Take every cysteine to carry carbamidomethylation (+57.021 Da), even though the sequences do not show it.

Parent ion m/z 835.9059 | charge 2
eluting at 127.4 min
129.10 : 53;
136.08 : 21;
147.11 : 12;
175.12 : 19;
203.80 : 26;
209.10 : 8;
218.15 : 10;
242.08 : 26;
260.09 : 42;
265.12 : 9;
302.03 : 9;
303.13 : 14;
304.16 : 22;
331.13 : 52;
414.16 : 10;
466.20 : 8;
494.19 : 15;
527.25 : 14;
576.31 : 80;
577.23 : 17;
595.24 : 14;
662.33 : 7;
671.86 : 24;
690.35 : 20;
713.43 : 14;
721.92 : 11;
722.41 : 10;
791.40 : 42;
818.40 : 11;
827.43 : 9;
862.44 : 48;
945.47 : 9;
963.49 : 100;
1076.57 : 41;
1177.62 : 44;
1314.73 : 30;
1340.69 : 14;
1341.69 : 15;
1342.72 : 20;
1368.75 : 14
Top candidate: DSGAYTLTATNPGGFAK [0.99]
Modified residues: none | Monoisotopic mass: 1669.7948 Da | Error: +1.5 ppm | Share of listed intensity explained: 71% | Backbone bonds with an ion: 10 of 16 | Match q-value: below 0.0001 | Order not fixed by the main ion series: D1-G3, T10-N11, P12-F15
Peak labels: y1-H2O (129.10), immonium Y (136.08), y1 (147.11), y2 (218.15), b3-H2O (242.08), b3 (260.09), internal-YT (265.12), a4 (303.13), b4 (331.13), b5 (494.19), y6 (576.31), b6-H2O (577.23), b6 (595.24), y13-NH3^2 (662.33), y8 (791.40), y9 (862.44), y10-H2O (945.47), y10 (963.49), y11 (1076.57), y12 (1177.62), y13 (1340.69), y13 M+1 (1341.69)

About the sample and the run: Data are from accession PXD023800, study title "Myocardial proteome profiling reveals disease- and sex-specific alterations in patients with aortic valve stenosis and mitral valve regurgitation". Organism(s): Homo sapiens. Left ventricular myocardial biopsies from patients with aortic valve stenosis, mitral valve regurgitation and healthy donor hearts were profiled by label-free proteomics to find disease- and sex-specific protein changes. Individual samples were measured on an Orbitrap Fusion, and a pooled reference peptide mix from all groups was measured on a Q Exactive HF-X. Conditions of this sample: run type: pooled QC; method: Q Exactive HF-X, label-free data-dependent acquisition, unfractionated. enzyme=trypsin. Tandem mass spectra were obtained by HCD.